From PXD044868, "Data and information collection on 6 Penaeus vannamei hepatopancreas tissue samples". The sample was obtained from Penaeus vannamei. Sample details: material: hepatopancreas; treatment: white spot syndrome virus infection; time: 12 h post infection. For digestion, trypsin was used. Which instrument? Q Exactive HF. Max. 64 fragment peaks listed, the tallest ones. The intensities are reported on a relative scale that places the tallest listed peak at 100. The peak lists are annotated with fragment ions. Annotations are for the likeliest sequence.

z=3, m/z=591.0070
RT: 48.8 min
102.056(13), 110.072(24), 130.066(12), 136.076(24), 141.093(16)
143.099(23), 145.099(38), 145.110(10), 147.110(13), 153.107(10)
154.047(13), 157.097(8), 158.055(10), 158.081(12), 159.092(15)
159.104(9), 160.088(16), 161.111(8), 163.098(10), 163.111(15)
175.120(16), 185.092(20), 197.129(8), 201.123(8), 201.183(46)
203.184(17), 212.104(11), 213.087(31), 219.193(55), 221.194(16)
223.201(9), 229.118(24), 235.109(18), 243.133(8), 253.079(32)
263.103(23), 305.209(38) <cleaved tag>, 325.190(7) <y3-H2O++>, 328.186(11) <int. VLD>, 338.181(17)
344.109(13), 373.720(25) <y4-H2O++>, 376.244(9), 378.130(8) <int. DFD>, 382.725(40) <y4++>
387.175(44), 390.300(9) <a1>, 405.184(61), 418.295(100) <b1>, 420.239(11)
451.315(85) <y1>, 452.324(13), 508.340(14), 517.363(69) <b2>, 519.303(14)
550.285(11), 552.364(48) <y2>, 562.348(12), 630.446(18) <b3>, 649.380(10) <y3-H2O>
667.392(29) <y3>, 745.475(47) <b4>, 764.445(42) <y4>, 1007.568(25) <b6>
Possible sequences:
- [+304.2054]-LVLDFDPDTK[+304.2054], 0.99
Modified residues: an iTRAQ 8-plex tag on the N-terminus and an iTRAQ 8-plex tag on K10 | Monoisotopic mass: 1770.0025 Da | Error: -1.9 ppm | Cleavages seen: 8 of 9 | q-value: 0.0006 | Protein match: ATP-dependent helicase ATRX (C7M84_000657, A0A423TW10) | Organism: Penaeus vannamei | Neutral mass: 1769.999 Da | Residues whose order the peaks leave open: F5-D6